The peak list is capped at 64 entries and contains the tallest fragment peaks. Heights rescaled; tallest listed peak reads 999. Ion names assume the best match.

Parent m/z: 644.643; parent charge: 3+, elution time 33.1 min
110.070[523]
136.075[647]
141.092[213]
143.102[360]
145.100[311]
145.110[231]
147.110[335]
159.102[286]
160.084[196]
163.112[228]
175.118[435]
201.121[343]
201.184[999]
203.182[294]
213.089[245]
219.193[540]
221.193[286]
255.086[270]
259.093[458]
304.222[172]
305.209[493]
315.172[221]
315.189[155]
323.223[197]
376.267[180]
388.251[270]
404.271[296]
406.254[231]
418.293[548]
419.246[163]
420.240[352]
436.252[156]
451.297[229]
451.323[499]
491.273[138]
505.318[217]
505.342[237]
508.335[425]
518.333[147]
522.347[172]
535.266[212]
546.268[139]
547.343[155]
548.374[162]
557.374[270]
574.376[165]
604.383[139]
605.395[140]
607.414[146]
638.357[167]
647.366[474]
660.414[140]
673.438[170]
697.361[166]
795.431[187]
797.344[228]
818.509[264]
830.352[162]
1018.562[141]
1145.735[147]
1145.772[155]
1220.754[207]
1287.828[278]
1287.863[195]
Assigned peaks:
y1 175.118
b1 420.240
b4 797.344
y4 546.268
Best hit: (+304.21)-DMMDIEFTVQENR
Reliability: probable, 90%
Runners-up: none
Mods: an iTRAQ 8-plex tag on the N-terminus
Chemical formula: C74[13C]7H130N21[15N]O28S2
Theoretical neutral mass: 1930.9072 Da
Share of listed intensity explained: 7%
Cleavages seen: 4 of 12
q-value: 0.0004
Measured neutral mass: 1930.907 Da
Order taken from the database: M2-D4, I5-V9, Q10-N12

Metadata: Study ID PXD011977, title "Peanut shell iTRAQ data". Taxon: Arachis hypogaea. The sample: run type: fraction series; material: shell; extract: high-pH reversed-phase peptide fraction; itraq channels: mixed treatment conditions. Proteins were subjected to digestion with trypsin. Instrument: TripleTOF 5600.